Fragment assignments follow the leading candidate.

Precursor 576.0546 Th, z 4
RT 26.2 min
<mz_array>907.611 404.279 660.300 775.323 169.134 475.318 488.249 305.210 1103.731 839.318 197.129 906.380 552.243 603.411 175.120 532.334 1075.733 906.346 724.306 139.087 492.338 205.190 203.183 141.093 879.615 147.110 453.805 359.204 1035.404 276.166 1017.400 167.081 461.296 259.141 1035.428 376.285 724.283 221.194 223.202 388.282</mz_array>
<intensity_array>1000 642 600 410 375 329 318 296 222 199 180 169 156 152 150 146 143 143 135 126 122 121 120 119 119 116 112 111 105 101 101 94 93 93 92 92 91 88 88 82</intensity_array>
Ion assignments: 175.120 [y1], 276.166 [y2], 552.243 [y4], 724.283 [y6], 839.318 [y7], 404.279 [b1], 475.318 [b2], 907.611 [b3], 1103.731 [b5], 259.141 [y2-NH3], 359.204 [y3-CH4SO], 775.323 [y7-CH4SO], 1035.404 [y9-CH4SO], 376.285 [a1], 879.615 [a3], 169.134 [int. PV-CO], 197.129 [int. PV], 305.210 [cleaved tag]
Best match: [iTRAQ8plex]-VAK[iTRAQ8plex]PVVEMDGDEM[Oxidation]TR, probability 99%
Error: -3.2 ppm | Explained intensity: 59% | Cleavages seen: 9 of 14 | Protein match: Isocitrate dehydrogenase [NADP] (IDH2, A0ABI7YM89) | Protein positions: 46-60 | Precursor neutral mass: 2300.189 Da | Stretches of unproven order: P4-V5, V6-M8, G10-D11, E12-M13

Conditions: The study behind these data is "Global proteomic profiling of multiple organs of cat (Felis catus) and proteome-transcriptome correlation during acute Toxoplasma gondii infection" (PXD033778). Species: Felis catus. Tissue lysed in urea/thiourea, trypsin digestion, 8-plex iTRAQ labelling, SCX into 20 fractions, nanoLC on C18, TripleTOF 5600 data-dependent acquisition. Sample details: time: 7 days post-infection. Proteolytic enzyme: trypsin. Source instrument: TripleTOF 5600.